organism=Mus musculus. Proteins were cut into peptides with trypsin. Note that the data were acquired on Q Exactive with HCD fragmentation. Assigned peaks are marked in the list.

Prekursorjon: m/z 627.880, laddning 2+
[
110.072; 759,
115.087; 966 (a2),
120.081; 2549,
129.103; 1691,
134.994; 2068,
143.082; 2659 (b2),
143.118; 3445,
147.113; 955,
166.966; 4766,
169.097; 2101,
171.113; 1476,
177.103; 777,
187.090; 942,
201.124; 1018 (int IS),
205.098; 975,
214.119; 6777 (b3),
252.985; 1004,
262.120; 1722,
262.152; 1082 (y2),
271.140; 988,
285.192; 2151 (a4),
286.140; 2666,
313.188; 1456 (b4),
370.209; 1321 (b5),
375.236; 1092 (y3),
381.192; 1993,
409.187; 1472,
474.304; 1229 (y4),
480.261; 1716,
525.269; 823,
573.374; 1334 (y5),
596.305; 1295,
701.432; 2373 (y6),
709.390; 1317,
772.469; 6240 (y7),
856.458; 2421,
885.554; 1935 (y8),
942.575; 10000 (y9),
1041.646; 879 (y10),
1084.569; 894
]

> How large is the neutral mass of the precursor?
The calculation (m/z − 1.00728) × 2 returns 1253.745 Da.

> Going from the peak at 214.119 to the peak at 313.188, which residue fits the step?
That is a gap of 99.069, so it matches valine (V) (residue mass 99.068).

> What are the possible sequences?
#1 AAAVGIAQVVISR, 99%
Looks chimeric with: VADIFLASQYK, charge 2, m/z 627.84; its peaks: y1 147.113, b2 171.113, b3 286.140, y4 525.269, y5 596.305, y6 709.390, y7 856.458, y9 1084.569